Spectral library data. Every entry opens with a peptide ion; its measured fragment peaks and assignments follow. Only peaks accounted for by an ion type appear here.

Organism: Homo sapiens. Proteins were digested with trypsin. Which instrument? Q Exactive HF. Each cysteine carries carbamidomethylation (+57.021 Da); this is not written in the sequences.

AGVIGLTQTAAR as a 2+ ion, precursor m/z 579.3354
[817.452,100.0%] <y8>
[228.134,38.8%] <b3>
[647.346,36.1%] <y6>
[175.120,19.0%] <y1>
[930.537,15.8%] <y9>
[760.428,15.7%] <y7>
[799.436,6.7%] <y8-H2O>
[546.297,5.5%] <y5>
[200.139,4.5%] <a3>
Confidence: near certain, 99%

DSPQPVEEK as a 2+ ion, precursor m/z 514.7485
[601.319,100.0%] <y5>
[226.119,59.9%] <int. PQ>
[175.071,32.6%] <a2>
[129.103,23.1%] <y1-H2O>
[413.718,19.4%] <y7 2+>
[455.211,15.8%] <int. PVEE>
[387.185,14.9%] <y3-H2O>
[276.155,14.3%] <y2>
[198.124,13.8%] <int. PQ-CO>
[405.201,13.3%] <y3>
[147.112,13.1%] <y1>
[826.426,13.1%] <y7>
[326.170,10.2%] <int. PVE>
[712.348,10.2%] <y6-NH3>
[130.086,9.9%] <y1-NH3>
[197.129,9.7%] <int. PV>
[169.134,8.0%] <int. PV-CO>
[258.146,7.9%] <y2-H2O>
[203.067,4.4%] <b2>
[282.108,4.2%] <b3-H2O>
[583.307,4.0%] <y5-H2O>
[711.365,3.5%] <y6-H2O>
[356.189,3.1%] <y6-H2O 2+>
[101.071,3.1%] <imm. Q>
[551.286,2.6%] <int. PQPVE>
Confidence: near certain, 99%

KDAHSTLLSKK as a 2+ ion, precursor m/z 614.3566
[129.103,100.0%] <y1-H2O>
[216.134,28.0%] <a2>
[776.490,26.9%] <y7>
[147.113,26.3%] <y1>
[130.087,22.3%] <y1-NH3>
[452.225,19.3%] <b4>
[605.852,16.5%] <prec-NH3 2+>
[550.306,16.1%] <y10 2+>
[1099.598,15.9%] <y10>
[866.476,15.1%] <b8>
[605.355,14.9%] <prec-H2O 2+>
[953.502,14.7%] <b9>
[362.239,14.3%] <y3>
[275.208,11.3%] <y2>
[984.583,11.0%] <y9>
[753.386,11.0%] <b7>
[244.130,9.6%] <b2>
[492.796,9.6%] <y9 2+>
[110.072,9.4%] <imm. H>
[226.119,8.5%] <b2-H2O>
[913.547,8.1%] <y8>
[935.495,7.8%] <b9-H2O>
[324.130,7.1%] <int. DAH>
[457.277,7.0%] <y8 2+>
[424.229,6.9%] <a4>
[838.475,6.4%] <a8>
[315.166,6.4%] <b3>
[1081.607,6.2%] <b10>
[475.323,6.1%] <y4>
[541.305,6.0%] <b10 2+>
[209.103,6.0%] <int. AH>
[689.460,5.8%] <y6>
[1082.593,5.5%] <y10-NH3>
[541.799,3.4%] <y10-NH3 2+>
[725.397,3.3%] <a7>
[101.108,3.1%] <a1>
[848.467,3.0%] <b8-H2O>
[640.306,2.9%] <b6>
[588.407,2.9%] <y5>
[434.212,2.6%] <b4-H2O>
[484.286,2.5%] <y9-NH3 2+>
[539.259,2.5%] <b5>
[735.377,2.3%] <b7-H2O>
[297.155,2.3%] <b3-H2O>
[296.136,2.2%] <int. AHS>
[257.197,2.2%] <y2-H2O>
[966.583,2.2%] <y9-H2O>
[483.793,2.1%] <y9-H2O 2+>
[181.110,1.7%] <int. AH-CO>
Confidence: near certain, 99%